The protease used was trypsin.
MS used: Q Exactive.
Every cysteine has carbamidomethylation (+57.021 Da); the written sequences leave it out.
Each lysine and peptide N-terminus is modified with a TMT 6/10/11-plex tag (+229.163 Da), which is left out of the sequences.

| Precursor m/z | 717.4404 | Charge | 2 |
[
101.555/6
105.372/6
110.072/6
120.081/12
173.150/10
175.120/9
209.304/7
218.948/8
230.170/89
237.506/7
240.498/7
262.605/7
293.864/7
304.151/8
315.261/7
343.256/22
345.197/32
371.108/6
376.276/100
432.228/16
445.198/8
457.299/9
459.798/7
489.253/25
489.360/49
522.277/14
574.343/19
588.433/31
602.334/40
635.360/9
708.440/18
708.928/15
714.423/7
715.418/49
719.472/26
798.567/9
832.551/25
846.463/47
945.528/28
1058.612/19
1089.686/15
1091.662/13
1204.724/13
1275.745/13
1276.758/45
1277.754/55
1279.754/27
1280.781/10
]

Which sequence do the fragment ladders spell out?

At charge 2+, a precursor m/z of 717.4404 gives a neutral mass of 1432.866 Da.

Series: y; read from: C-terminus; start: water plus a proton (19.018):
y1 376.276: +357.258 = K(+229.16)
y2 489.360: +113.084 = L/I
y3 588.433: +99.073 = V
y4 719.472: +131.039 = M
y5 832.551: +113.079 = L/I
y 1089.686: +257.135 = possibly A + W, or R + T (order not shown)
Between the last y ion and the whole peptide (MH+): 344.19 = D with the terminal +229.16

From the N-terminus, the b series, with one proton (1.007) as its origin:
b1 345.197: +344.190 = D with the terminal +229.16
b2 432.228: +87.031 = S
b3 489.253: +57.025 = G
b4 602.334: +113.081 = L/I
b5 715.418: +113.084 = L/I
b6 846.463: +131.045 = M
b7 945.528: +99.065 = V
b8 1058.612: +113.084 = L/I
MH+ minus water minus the last b ion: 357.25 = K(+229.16)

The match is DSGILMVLK (calculated mass 1432.873 Da). Caveat: nothing in these steps tells L from I.

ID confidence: 0.99
Fragment annotation:
y1 +K: 376.276
y2 +L: 489.360
y3 +V: 588.433
y4 +M: 719.472
y5 +L: 832.551
y8 +SGI: 1089.686
b1 +D: 345.197
b2 +S: 432.228
b3 +G: 489.253
b4 +I: 602.334
b5 +L: 715.418
b6 +M: 846.463
b7 +V: 945.528
b8 +L: 1058.612
a4: 574.343
parent-H2O++: 708.440
parent-NH3++: 708.928
cleaved tag: 230.170